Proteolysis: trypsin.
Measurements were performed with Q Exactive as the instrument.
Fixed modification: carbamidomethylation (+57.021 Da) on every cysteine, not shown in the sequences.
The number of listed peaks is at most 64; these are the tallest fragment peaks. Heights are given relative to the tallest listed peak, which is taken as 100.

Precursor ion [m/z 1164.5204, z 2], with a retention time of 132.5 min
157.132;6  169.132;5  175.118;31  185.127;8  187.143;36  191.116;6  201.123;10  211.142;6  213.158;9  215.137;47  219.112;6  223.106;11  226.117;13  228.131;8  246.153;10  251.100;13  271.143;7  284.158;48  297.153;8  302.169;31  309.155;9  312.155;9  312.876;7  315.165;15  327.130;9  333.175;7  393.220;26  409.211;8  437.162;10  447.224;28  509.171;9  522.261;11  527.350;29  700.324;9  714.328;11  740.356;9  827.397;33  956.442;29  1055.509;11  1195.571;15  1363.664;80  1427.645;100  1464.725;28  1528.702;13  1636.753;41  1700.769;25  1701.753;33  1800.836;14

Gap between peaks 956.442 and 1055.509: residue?
The residue mass of valine (V) is 99.068, which matches the gap of 99.067.

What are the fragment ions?
* 175.118 = y1 +R
* 246.153 = y2 +A
* 393.220 = y3 +F
* 522.261 = y4 +E
* 740.356 = y6 +AF
* 827.397 = y7 +S
* 956.442 = y8 +E
* 1055.509 = y9 +V
* 1427.645 = y13
* 714.328 = y13++
* 1528.702 = y14 +T
* 215.137 = b2 +TL
* 302.169 = b3 +S
* 1195.571 = y11-CH4SO
* 1636.753 = y16-CH4SO
* 284.158 = b3-H2O
* 447.224 = b4-H2O
* 187.143 = a2
* 191.116 = AF-CO internal
* 201.123 = LS internal
* 219.112 = AF internal
* 223.106 = SY-CO internal
* 226.117 = PAG internal
* 251.100 = SY internal
* 327.130 = YY internal
* 437.162 = YGDT internal

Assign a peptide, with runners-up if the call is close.
TLSYYGDTPAGM(ox)VESAFEFAR 0.90

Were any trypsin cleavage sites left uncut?
Missed cleavages: none.

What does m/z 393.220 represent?
m/z 393.220 is due to y3, that is, the last 3 residues (FAR), charge 1+.

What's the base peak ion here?
m/z 1427.645 is identified as y13, representing the last 13 residues (PAGMVESAFEFAR), charge 1+.

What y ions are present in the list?
y1, y2, y3, y4, y6, y7, y8, y9, y13 and y14.